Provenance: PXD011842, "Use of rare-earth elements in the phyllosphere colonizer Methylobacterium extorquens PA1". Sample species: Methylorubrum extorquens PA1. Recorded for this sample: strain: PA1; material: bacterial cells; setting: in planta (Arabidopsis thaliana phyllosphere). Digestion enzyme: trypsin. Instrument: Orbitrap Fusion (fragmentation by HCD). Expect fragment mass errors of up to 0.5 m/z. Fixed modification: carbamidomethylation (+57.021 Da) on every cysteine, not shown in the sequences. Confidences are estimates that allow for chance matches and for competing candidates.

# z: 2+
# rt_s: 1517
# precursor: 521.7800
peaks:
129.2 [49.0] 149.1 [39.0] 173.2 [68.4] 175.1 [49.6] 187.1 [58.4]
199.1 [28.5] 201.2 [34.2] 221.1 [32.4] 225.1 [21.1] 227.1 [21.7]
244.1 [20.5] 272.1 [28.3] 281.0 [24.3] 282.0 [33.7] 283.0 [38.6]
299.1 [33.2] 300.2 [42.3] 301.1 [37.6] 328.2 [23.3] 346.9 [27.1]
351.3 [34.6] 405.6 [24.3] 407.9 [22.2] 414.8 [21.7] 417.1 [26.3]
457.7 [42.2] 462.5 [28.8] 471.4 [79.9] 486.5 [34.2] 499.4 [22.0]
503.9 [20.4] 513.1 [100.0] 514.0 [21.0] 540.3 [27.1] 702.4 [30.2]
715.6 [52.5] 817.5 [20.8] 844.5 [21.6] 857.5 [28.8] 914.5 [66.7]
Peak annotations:
mz,ion
175.1,y(1) +R
272.1,y(2) +P
486.5,y(4) +LT
244.1,y(4)++
715.6,y(6) +TQ
844.5,y(7) +E
471.4,y(8)++ +P
199.1,b(2) +TP
328.2,b(3) +E
462.5,y(8)-H2O++
300.2,a(3)
513.1,p-H2O++
Candidates:
  TPETQLTPR - firm, 99%
Molecular formula: C44H75N13O16
Error: -0.0 ppm
Share of listed intensity explained: 35%
Bond coverage: 6 of 8
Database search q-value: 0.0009
Order taken from the database: T4-Q5, L6-T7